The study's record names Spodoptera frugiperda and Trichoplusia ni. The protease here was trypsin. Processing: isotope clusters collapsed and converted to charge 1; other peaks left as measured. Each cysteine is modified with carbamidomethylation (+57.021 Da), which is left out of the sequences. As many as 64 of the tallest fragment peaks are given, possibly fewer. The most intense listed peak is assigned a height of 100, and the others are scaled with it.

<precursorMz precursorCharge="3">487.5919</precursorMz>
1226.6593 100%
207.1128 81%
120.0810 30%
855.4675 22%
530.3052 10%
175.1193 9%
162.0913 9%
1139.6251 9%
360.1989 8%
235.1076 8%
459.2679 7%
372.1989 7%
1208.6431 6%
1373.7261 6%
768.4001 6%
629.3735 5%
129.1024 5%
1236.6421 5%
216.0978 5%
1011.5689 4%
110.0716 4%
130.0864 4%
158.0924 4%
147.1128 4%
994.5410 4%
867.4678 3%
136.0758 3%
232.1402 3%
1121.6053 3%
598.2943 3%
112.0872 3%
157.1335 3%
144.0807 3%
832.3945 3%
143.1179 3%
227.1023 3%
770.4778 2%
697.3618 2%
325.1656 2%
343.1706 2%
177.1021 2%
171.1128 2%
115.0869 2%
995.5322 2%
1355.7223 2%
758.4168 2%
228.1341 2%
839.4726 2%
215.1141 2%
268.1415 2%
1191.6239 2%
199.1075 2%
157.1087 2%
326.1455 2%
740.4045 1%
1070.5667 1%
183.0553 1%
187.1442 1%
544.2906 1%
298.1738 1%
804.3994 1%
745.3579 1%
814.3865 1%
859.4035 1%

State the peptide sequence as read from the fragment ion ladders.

The precursor ion at m/z 487.5919 carries charge 3+, so its neutral mass is 1459.754 Da.

We read the y series from the C-terminus, starting from water plus a proton (19.018):
y1 175.1193: +156.1015 = R
y2 232.1402: +57.0209 = G
y3 360.1989: +128.0587 = Q
y4 459.2679: +99.0690 = V
y5 530.3052: +71.0373 = A
y6 629.3735: +99.0683 = V
y7 758.4168: +129.0433 = E
y8 855.4675: +97.0507 = P
y9 1011.5689: +156.1014 = R
y10 1139.6251: +128.0562 = Q
y11 1226.6593: +87.0342 = S
y12 1373.7261: +147.0668 = F
Last y ion to MH+: 87.04 = S

Reading the b ions from the N-terminus, with a proton (1.007) as the start:
b2 235.1076: +234.1003 = a gap that fits A + Y, or F + S, or H + P (order open)
b(n) 832.3945: +597.2869 = a stretch of undetermined residues

Matched peptide: SFSQRPEVAVQGR. Calculated mass: 1459.753 Da.

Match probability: 0.99
Matched peaks: 175.1193 y1 +R | 232.1402 y2 +G | 360.1989 y3 +Q | 459.2679 y4 +V | 530.3052 y5 +A | 629.3735 y6 +V | 758.4168 y7 +E | 855.4675 y8 +P | 1011.5689 y9 +R | 1139.6251 y10 +Q | 1226.6593 y11 +S | 1373.7261 y12 +F | 235.1076 b2 +SF | 832.3945 b7 | 157.1087 y1-H2O | 158.0924 y1-NH3 | 215.1141 y2-NH3 | 343.1706 y3-NH3 | 740.4045 y7-H2O | 994.5410 y9-NH3 | 1208.6431 y11-H2O | 1355.7223 y12-H2O | 814.3865 b7-H2O | 207.1128 a2 | 804.3994 a7 | 143.1179 internal VA-CO | 171.1128 internal VA | 199.1075 internal PE-CO | 216.0978 internal SQ | 227.1023 internal PE | 228.1341 internal VQ | 372.1989 internal SQR | 112.0872 Imm-R-NH3 | 120.0810 Imm-F